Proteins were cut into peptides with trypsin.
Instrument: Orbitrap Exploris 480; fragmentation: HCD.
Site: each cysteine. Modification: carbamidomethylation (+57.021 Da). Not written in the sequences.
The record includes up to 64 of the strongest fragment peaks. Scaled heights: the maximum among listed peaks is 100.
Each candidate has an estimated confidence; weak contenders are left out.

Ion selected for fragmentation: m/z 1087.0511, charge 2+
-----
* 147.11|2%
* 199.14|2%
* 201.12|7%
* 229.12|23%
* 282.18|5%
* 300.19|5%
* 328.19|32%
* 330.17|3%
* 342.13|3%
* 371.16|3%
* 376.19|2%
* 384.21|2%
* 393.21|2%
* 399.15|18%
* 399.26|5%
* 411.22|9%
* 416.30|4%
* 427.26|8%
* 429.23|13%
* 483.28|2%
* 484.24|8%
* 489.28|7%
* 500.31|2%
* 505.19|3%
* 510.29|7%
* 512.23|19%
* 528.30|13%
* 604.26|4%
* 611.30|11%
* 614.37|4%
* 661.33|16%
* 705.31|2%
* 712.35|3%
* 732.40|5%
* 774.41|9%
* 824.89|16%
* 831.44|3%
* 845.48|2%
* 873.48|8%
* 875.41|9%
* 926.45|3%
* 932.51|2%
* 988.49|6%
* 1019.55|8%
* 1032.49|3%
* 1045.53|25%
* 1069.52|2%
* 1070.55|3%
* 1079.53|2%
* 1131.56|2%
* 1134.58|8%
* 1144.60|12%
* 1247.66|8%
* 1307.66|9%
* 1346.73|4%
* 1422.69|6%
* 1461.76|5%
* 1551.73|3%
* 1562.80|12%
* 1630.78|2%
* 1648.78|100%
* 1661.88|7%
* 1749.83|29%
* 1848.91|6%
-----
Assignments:
  147.11 y1 +K
  416.30 y3 +LR
  732.40 y6 +SND
  845.48 y7 +I
  932.51 y8 +S
  1019.55 y9 +S
  1134.58 y10 +D
  1247.66 y11 +L
  1346.73 y12 +V
  1461.76 y13 +D
  1562.80 y14 +T
  1661.88 y15 +V
  831.44 y15++
  399.15 b4
  512.23 b5 +I
  611.30 b6 +V
  712.35 b7 +T
  926.45 b9 +DV
  371.16 a4
  484.24 a5
  328.19 internal DVL
  429.23 internal IVTD
Possible identities:
1) (-17.03)-QTDAIVTDVLDSSISNDLRK: 0.99
Modified residues: cyclisation to pyroglutamate on the N-terminus; Chemical formula: C91H153N25O36; Calculated mass: 2172.0910 Da; Bond coverage: 13 of 19; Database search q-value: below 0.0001; Precursor neutral mass: 2172.088 Da; Residues the ladder does not order: Q1-A4, S15-D17, L18-R19